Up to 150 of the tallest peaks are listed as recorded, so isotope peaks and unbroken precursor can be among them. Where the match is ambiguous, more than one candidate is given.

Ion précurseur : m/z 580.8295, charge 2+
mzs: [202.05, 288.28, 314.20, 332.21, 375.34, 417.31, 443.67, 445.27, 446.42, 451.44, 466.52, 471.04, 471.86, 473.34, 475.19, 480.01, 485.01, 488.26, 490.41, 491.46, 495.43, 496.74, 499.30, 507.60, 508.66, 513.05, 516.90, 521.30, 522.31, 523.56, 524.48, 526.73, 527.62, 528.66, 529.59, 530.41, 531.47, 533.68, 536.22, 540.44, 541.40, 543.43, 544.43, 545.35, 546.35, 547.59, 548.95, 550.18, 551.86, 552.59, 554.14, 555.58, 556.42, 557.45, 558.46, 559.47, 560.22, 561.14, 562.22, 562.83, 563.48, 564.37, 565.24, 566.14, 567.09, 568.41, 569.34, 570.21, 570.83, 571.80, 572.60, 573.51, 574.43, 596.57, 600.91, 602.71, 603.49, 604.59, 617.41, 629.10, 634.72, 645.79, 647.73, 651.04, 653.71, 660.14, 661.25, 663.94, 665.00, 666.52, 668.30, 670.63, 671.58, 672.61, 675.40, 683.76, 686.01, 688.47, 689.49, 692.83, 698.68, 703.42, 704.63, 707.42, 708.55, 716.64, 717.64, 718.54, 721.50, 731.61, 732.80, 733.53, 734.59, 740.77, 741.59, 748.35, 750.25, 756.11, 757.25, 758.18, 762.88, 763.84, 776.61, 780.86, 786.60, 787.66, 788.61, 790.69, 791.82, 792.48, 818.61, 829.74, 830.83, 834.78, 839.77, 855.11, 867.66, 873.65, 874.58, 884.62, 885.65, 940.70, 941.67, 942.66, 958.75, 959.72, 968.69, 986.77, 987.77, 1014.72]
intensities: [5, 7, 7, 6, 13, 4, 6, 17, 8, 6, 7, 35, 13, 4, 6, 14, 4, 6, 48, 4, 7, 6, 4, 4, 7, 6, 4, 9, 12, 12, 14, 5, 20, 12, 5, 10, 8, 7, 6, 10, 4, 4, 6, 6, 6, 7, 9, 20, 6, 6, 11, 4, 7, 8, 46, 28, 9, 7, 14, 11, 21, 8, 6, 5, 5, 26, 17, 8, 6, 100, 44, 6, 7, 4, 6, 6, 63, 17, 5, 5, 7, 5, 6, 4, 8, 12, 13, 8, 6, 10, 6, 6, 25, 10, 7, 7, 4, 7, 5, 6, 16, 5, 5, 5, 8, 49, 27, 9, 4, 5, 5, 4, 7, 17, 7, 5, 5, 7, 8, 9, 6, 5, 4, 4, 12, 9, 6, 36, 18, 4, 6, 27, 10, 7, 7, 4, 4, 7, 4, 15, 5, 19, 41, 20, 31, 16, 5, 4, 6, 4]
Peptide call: TTELILDSIR, probability 0.99
Modified residues: none
Elemental formula: C50H89N13O18
Calculated monoisotopic mass: 1159.6449 Da
Precursor error: -0.3 ppm
Intensity explained: 41%
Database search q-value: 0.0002
Protein's organism: Selaginella moellendorffii
Precursor neutral mass: 1159.644 Da
Assigned peaks: 571.80 [p-H2O++] | 603.49 [y5] | 716.64 [y6] | 490.41 [y4] | 558.46 [b5] | 941.67 [y8-NH3] | 471.04 [y8-H2O++] | 958.75 [y8] | 829.74 [y7] | 717.64 [y6 isotope] | 671.58 [b6] | 942.66 [y8-NH3 isotope] | 940.70 [y8-H2O] | 445.27 [b4] | 604.59 [y5 isotope] | 959.72 [y8 isotope] | 480.01 [y8++] | 375.34 [y3] | 786.60 [b7] | 540.44 [b5-H2O] | 672.61 [b6 isotope] | 830.83 [y7 isotope] | 288.28 [y2] | 873.65 [b8] | 332.21 [b3] | 968.69 [b9-H2O] | 874.58 [b8 isotope] | 491.46 [y4 isotope] | 541.40 [b5-H2O isotope] | 473.34 [y4-NH3] | 986.77 [b9]

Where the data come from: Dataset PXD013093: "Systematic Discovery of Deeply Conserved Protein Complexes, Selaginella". Sample from Selaginella moellendorffii. Experimental condition: run type: fraction series; material: green tissue; extract: native protein extract, size exclusion chromatography; fraction: SEC fraction 04. The proteins were cleaved with trypsin. What were the spectra measured on? Orbitrap Fusion Lumos. Low-resolution MS/MS; allow 0.5 m/z on fragment masses.